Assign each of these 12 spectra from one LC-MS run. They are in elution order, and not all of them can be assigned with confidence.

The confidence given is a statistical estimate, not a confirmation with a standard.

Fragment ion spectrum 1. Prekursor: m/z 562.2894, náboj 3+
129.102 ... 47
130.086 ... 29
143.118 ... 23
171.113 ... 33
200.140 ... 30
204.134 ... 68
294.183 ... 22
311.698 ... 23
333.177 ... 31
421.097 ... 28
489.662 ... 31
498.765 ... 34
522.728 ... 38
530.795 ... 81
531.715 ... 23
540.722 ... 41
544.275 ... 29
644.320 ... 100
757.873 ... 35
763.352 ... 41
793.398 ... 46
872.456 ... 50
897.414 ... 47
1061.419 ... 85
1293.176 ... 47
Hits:
#1 VANLAESQPDREVEK (90%)
Bond coverage: 5 of 14
What each peak is:
129.102 ... 47 [y1-H2O]
130.086 ... 29 [y1-NH3]
143.118 ... 23 [a2]
171.113 ... 33 [b2]
200.140 ... 30 [?]
204.134 ... 68 [?]
294.183 ... 22 [?]
311.698 ... 23 [?]
333.177 ... 31 [?]
421.097 ... 28 [?]
489.662 ... 31 [?]
498.765 ... 34 [?]
522.728 ... 38 [?]
530.795 ... 81 [?]
531.715 ... 23 [?]
540.722 ... 41 [?]
544.275 ... 29 [y9 2+]
644.320 ... 100 [y11 2+]
757.873 ... 35 [y13 2+]
763.352 ... 41 [?]
793.398 ... 46 [y14 2+]
872.456 ... 50 [y7]
897.414 ... 47 [?]
1061.419 ... 85 [?]
1293.176 ... 47 [?]

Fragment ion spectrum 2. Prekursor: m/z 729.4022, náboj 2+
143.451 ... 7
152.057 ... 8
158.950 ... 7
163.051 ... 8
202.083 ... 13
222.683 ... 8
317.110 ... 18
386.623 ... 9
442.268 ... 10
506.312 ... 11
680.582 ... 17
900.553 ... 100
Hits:
#1 NSDIQPTVASLKGK (60%)
#2 something else (40%)
What each peak is:
143.451 ... 7 [?]
152.057 ... 8 [?]
158.950 ... 7 [?]
163.051 ... 8 [?]
202.083 ... 13 [b2]
222.683 ... 8 [?]
317.110 ... 18 [b3]
386.623 ... 9 [?]
442.268 ... 10 [y9-NH3 2+]
506.312 ... 11 [?]
680.582 ... 17 [?]
900.553 ... 100 [y9]

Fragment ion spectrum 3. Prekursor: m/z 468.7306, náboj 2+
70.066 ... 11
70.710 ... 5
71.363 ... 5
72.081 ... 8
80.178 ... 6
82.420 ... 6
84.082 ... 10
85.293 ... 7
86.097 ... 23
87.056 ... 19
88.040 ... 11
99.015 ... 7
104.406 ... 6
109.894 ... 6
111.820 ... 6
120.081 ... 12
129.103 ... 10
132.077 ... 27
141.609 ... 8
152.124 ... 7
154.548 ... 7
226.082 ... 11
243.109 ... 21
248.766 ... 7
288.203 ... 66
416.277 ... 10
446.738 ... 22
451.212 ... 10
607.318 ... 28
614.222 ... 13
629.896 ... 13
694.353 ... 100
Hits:
#1 NQSGFDLR (90%)
Bond coverage: 3 of 7
What each peak is:
70.066 ... 11 [?]
70.710 ... 5 [?]
71.363 ... 5 [?]
72.081 ... 8 [?]
80.178 ... 6 [?]
82.420 ... 6 [?]
84.082 ... 10 [?]
85.293 ... 7 [?]
86.097 ... 23 [L/I immonium]
87.056 ... 19 [a1]
88.040 ... 11 [D immonium]
99.015 ... 7 [?]
104.406 ... 6 [?]
109.894 ... 6 [?]
111.820 ... 6 [?]
120.081 ... 12 [F immonium]
129.103 ... 10 [?]
132.077 ... 27 [?]
141.609 ... 8 [?]
152.124 ... 7 [?]
154.548 ... 7 [?]
226.082 ... 11 [b2-NH3]
243.109 ... 21 [b2]
248.766 ... 7 [?]
288.203 ... 66 [y2]
416.277 ... 10 [?]
446.738 ... 22 [?]
451.212 ... 10 [?]
607.318 ... 28 [y5]
614.222 ... 13 [?]
629.896 ... 13 [?]
694.353 ... 100 [y6]

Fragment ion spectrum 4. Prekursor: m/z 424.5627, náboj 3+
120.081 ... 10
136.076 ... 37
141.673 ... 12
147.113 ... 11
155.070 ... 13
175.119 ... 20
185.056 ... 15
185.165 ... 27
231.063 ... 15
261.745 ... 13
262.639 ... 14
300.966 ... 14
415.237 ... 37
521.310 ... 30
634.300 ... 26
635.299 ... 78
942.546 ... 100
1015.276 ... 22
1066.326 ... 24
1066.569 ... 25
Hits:
#1 DDVIIGVNRDR (90%)
Bond coverage: 4 of 10
What each peak is:
120.081 ... 10 [?]
136.076 ... 37 [?]
141.673 ... 12 [?]
147.113 ... 11 [?]
155.070 ... 13 [?]
175.119 ... 20 [y1]
185.056 ... 15 [?]
185.165 ... 27 [?]
231.063 ... 15 [b2]
261.745 ... 13 [?]
262.639 ... 14 [?]
300.966 ... 14 [?]
415.237 ... 37 [y7 2+]
521.310 ... 30 [y9 2+]
634.300 ... 26 [?]
635.299 ... 78 [?]
942.546 ... 100 [y8]
1015.276 ... 22 [?]
1066.326 ... 24 [?]
1066.569 ... 25 [?]

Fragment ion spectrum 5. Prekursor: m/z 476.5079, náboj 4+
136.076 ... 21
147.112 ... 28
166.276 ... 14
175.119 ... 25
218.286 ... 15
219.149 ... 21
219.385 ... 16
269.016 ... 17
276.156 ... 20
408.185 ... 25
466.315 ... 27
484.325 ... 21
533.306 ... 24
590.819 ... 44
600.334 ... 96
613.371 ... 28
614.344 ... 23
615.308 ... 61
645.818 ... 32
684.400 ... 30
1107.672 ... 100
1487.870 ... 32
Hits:
#1 LRITEAVC[Carbamidomethyl]RGAVETAEK (90%)
Bond coverage: 6 of 16
What each peak is:
136.076 ... 21 [?]
147.112 ... 28 [y1]
166.276 ... 14 [?]
175.119 ... 25 [?]
218.286 ... 15 [?]
219.149 ... 21 [?]
219.385 ... 16 [?]
269.016 ... 17 [?]
276.156 ... 20 [y2]
408.185 ... 25 [?]
466.315 ... 27 [b4-H2O]
484.325 ... 21 [b4]
533.306 ... 24 [?]
590.819 ... 44 [?]
600.334 ... 96 [?]
613.371 ... 28 [b5]
614.344 ... 23 [b11 2+]
615.308 ... 61 [?]
645.818 ... 32 [y12 2+]
684.400 ... 30 [b6]
1107.672 ... 100 [?]
1487.870 ... 32 [?]

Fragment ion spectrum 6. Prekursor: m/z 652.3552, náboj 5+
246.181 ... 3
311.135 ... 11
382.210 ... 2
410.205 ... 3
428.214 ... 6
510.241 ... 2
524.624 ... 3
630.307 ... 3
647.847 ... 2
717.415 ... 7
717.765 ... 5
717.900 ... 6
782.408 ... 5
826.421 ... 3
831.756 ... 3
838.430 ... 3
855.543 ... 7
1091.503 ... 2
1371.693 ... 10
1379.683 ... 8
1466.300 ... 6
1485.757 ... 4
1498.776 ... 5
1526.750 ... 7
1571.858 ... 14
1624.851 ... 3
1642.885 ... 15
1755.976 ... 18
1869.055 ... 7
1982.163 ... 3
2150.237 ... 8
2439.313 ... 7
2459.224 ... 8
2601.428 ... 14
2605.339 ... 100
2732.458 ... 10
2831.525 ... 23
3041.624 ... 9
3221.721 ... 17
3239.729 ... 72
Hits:
#1 QAQVVMHDQAPALIIAHSTVYEPVRKEVK (90%)
Bond coverage: 12 of 28
What each peak is:
246.181 ... 3 [y2]
311.135 ... 11 [b3-NH3]
382.210 ... 2 [?]
410.205 ... 3 [b4-NH3]
428.214 ... 6 [?]
510.241 ... 2 [b9-H2O 2+]
524.624 ... 3 [y13 3+]
630.307 ... 3 [?]
647.847 ... 2 [?]
717.415 ... 7 [y19 3+]
717.765 ... 5 [?]
717.900 ... 6 [y12 2+]
782.408 ... 5 [?]
826.421 ... 3 [?]
831.756 ... 3 [?]
838.430 ... 3 [?]
855.543 ... 7 [y7]
1091.503 ... 2 [b10-NH3]
1371.693 ... 10 [b13-H2O]
1379.683 ... 8 [?]
1466.300 ... 6 [?]
1485.757 ... 4 [b14-NH3]
1498.776 ... 5 [?]
1526.750 ... 7 [?]
1571.858 ... 14 [y13]
1624.851 ... 3 [?]
1642.885 ... 15 [y14]
1755.976 ... 18 [y15]
1869.055 ... 7 [y16]
1982.163 ... 3 [y17]
2150.237 ... 8 [y19]
2439.313 ... 7 [?]
2459.224 ... 8 [?]
2601.428 ... 14 [y23]
2605.339 ... 100 [?]
2732.458 ... 10 [y24]
2831.525 ... 23 [y25]
3041.624 ... 9 [y27-NH3]
3221.721 ... 17 [?]
3239.729 ... 72 [?]

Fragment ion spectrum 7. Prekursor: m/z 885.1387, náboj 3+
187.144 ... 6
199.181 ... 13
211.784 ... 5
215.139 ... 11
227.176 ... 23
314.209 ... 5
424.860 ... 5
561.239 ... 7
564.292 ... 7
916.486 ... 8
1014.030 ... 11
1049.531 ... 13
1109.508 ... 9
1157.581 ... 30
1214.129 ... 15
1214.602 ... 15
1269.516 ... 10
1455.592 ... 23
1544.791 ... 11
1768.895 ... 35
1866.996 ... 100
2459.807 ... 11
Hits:
#1 LLLSEAC[Carbamidomethyl]PLILDYHVALDNAREK (90%)
Bond coverage: 6 of 22
What each peak is:
187.144 ... 6 [?]
199.181 ... 13 [a2]
211.784 ... 5 [?]
215.139 ... 11 [?]
227.176 ... 23 [b2]
314.209 ... 5 [internal LLS]
424.860 ... 5 [?]
561.239 ... 7 [?]
564.292 ... 7 [?]
916.486 ... 8 [y8]
1014.030 ... 11 [y17 2+]
1049.531 ... 13 [y18 2+]
1109.508 ... 9 [?]
1157.581 ... 30 [y20 2+]
1214.129 ... 15 [y21 2+]
1214.602 ... 15 [?]
1269.516 ... 10 [?]
1455.592 ... 23 [?]
1544.791 ... 11 [?]
1768.895 ... 35 [?]
1866.996 ... 100 [y16]
2459.807 ... 11 [?]

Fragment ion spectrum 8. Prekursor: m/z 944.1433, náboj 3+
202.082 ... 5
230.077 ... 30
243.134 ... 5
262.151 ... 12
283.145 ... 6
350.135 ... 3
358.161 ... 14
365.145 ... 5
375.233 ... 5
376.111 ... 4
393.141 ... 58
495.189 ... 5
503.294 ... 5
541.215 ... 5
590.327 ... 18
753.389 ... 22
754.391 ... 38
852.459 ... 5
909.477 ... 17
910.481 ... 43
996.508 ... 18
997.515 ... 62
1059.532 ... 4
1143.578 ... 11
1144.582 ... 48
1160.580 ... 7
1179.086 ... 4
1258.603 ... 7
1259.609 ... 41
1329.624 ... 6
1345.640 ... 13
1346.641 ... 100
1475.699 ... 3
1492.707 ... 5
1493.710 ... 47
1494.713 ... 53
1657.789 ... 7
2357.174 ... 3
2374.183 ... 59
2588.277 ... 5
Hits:
#1 IEDVPQEQRDIFSLTNEEVQELAK (90%)
Bond coverage: 6 of 23
What each peak is:
202.082 ... 5 [?]
230.077 ... 30 [?]
243.134 ... 5 [b2]
262.151 ... 12 [?]
283.145 ... 6 [?]
350.135 ... 3 [?]
358.161 ... 14 [b3]
365.145 ... 5 [?]
375.233 ... 5 [?]
376.111 ... 4 [?]
393.141 ... 58 [?]
495.189 ... 5 [?]
503.294 ... 5 [?]
541.215 ... 5 [?]
590.327 ... 18 [?]
753.389 ... 22 [?]
754.391 ... 38 [y13 2+]
852.459 ... 5 [?]
909.477 ... 17 [?]
910.481 ... 43 [?]
996.508 ... 18 [?]
997.515 ... 62 [?]
1059.532 ... 4 [y9]
1143.578 ... 11 [?]
1144.582 ... 48 [?]
1160.580 ... 7 [y10]
1179.086 ... 4 [y20-NH3 2+]
1258.603 ... 7 [?]
1259.609 ... 41 [?]
1329.624 ... 6 [?]
1345.640 ... 13 [?]
1346.641 ... 100 [?]
1475.699 ... 3 [?]
1492.707 ... 5 [?]
1493.710 ... 47 [?]
1494.713 ... 53 [?]
1657.789 ... 7 [?]
2357.174 ... 3 [y20-NH3]
2374.183 ... 59 [y20]
2588.277 ... 5 [y22]

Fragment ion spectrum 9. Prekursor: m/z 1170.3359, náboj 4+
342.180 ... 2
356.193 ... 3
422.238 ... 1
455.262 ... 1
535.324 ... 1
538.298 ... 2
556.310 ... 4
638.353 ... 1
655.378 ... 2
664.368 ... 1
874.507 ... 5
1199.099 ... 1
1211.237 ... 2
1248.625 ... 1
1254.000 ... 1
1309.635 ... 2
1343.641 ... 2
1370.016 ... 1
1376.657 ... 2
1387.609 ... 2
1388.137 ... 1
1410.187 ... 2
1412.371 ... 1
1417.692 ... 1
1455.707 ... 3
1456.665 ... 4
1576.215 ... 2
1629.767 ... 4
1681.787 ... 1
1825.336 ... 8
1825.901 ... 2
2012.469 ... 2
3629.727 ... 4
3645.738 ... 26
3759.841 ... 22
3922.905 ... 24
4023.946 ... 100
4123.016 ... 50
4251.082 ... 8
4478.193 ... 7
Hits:
#1 TVINQVTYLPISSEVTDVNRYRSGEIDMTYNNMPIELFQK (90%)
Bond coverage: 11 of 39
What each peak is:
342.180 ... 2 [internal NQV]
356.193 ... 3 [internal INQ]
422.238 ... 1 [y3]
455.262 ... 1 [internal VINQ]
535.324 ... 1 [y4]
538.298 ... 2 [b5-H2O]
556.310 ... 4 [b5]
638.353 ... 1 [b6-NH3]
655.378 ... 2 [b6]
664.368 ... 1 [y5]
874.507 ... 5 [y7]
1199.099 ... 1 [?]
1211.237 ... 2 [?]
1248.625 ... 1 [?]
1254.000 ... 1 [?]
1309.635 ... 2 [?]
1343.641 ... 2 [?]
1370.016 ... 1 [?]
1376.657 ... 2 [?]
1387.609 ... 2 [?]
1388.137 ... 1 [?]
1410.187 ... 2 [?]
1412.371 ... 1 [?]
1417.692 ... 1 [y36 3+]
1455.707 ... 3 [y37 3+]
1456.665 ... 4 [?]
1576.215 ... 2 [?]
1629.767 ... 4 [?]
1681.787 ... 1 [?]
1825.336 ... 8 [?]
1825.901 ... 2 [?]
2012.469 ... 2 [y34 2+]
3629.727 ... 4 [y31-NH3]
3645.738 ... 26 [?]
3759.841 ... 22 [y32]
3922.905 ... 24 [y33]
4023.946 ... 100 [y34]
4123.016 ... 50 [y35]
4251.082 ... 8 [y36]
4478.193 ... 7 [y38]

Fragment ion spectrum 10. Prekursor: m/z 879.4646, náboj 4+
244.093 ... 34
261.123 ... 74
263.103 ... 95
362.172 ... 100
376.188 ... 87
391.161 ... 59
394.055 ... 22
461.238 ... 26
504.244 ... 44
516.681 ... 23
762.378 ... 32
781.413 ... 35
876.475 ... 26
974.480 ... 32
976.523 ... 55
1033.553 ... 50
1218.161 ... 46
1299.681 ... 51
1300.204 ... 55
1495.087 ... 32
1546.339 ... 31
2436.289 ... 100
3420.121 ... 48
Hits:
#1 DFVVLTGNAYLEQLDSNITGDKITYLVKEQK (60%)
#2 something else (40%)
What each peak is:
244.093 ... 34 [?]
261.123 ... 74 [?]
263.103 ... 95 [b2]
362.172 ... 100 [b3]
376.188 ... 87 [?]
391.161 ... 59 [?]
394.055 ... 22 [?]
461.238 ... 26 [b4]
504.244 ... 44 [?]
516.681 ... 23 [?]
762.378 ... 32 [?]
781.413 ... 35 [?]
876.475 ... 26 [?]
974.480 ... 32 [?]
976.523 ... 55 [y17 2+]
1033.553 ... 50 [?]
1218.161 ... 46 [y21 2+]
1299.681 ... 51 [y22 2+]
1300.204 ... 55 [?]
1495.087 ... 32 [?]
1546.339 ... 31 [?]
2436.289 ... 100 [?]
3420.121 ... 48 [?]

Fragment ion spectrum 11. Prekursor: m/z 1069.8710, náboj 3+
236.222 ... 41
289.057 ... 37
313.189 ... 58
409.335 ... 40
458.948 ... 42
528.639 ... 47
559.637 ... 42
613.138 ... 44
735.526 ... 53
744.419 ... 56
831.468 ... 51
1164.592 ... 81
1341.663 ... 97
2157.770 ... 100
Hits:
#1 MDPARDTVLVENTPIDYLDFASPVSGLGSK (60%)
#2 something else (40%)
What each peak is:
236.222 ... 41 [?]
289.057 ... 37 [?]
313.189 ... 58 [?]
409.335 ... 40 [?]
458.948 ... 42 [?]
528.639 ... 47 [?]
559.637 ... 42 [?]
613.138 ... 44 [?]
735.526 ... 53 [?]
744.419 ... 56 [y8]
831.468 ... 51 [y9]
1164.592 ... 81 [y12]
1341.663 ... 97 [b12]
2157.770 ... 100 [?]

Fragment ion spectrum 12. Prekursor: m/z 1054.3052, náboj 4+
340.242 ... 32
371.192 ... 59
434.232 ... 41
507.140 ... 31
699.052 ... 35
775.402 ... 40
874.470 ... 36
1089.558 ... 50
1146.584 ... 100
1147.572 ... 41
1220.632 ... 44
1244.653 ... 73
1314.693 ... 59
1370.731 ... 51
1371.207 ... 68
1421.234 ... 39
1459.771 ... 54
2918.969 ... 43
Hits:
#1 IDAALAQVDTLRSDLGAVQNRFNSAITNLGNTVNNLTSAR (60%)
#2 something else (40%)
What each peak is:
340.242 ... 32 [?]
371.192 ... 59 [b4]
434.232 ... 41 [y4]
507.140 ... 31 [?]
699.052 ... 35 [?]
775.402 ... 40 [y7]
874.470 ... 36 [y8]
1089.558 ... 50 [y10]
1146.584 ... 100 [y11]
1147.572 ... 41 [?]
1220.632 ... 44 [y34 3+]
1244.653 ... 73 [?]
1314.693 ... 59 [?]
1370.731 ... 51 [b26 2+]
1371.207 ... 68 [?]
1421.234 ... 39 [b27 2+]
1459.771 ... 54 [?]
2918.969 ... 43 [?]

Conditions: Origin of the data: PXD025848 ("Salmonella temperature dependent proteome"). organism=Salmonella enterica subsp. enterica serovar Typhimurium str. 14028S. Recorded for this sample: strain: 14028s (NCTC 12023); genotype: wild type; material: whole cell lysate; treatment: growth temperature 20 °C; medium: LB medium. Peptides were generated by digestion with trypsin. Data acquired on Q Exactive.